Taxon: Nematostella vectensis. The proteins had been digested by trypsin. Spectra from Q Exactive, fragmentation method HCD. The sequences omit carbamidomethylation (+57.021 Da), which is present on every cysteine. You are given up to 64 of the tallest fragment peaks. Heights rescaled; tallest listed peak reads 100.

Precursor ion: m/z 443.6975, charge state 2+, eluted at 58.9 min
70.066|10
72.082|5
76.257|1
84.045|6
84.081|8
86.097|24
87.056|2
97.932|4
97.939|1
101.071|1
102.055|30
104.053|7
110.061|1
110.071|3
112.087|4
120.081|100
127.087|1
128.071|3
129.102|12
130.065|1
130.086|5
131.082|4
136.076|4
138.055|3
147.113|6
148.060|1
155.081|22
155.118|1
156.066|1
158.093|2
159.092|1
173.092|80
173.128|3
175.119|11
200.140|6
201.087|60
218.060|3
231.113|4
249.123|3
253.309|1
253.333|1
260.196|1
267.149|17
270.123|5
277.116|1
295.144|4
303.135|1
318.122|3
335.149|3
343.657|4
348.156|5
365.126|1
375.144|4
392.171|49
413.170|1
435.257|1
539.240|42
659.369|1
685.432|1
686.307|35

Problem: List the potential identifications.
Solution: {"AEFFGCR": "99%"}

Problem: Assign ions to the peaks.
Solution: {"y1+": 175.119, "y2+": 335.149, "y3+": 392.171, "y4+": 539.240, "y4++": 270.123, "y5+": 686.307, "y5++": 343.657, "b2+": 201.087, "b3+": 348.156, "y1-NH3+": 158.093, "y2-NH3+": 318.122, "y3-NH3+": 375.144, "a2+": 173.092, "int. GC": 218.060, "int. EF-CO": 249.123, "int. FF-CO": 267.149, "int. EF": 277.116, "int. FF": 295.144, "int. FGC": 365.126, "imm(E-H2O)": 84.045, "imm(E)": 102.055, "imm(R-NH3)": 112.087, "imm(F)": 120.081}

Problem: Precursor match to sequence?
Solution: The computed m/z is 443.6974; the error is therefore +0.1 ppm.

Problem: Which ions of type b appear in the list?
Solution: b2 and b3.

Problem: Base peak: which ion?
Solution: mz=120.081; ion=imm(F); description=the immonium ion of phenylalanine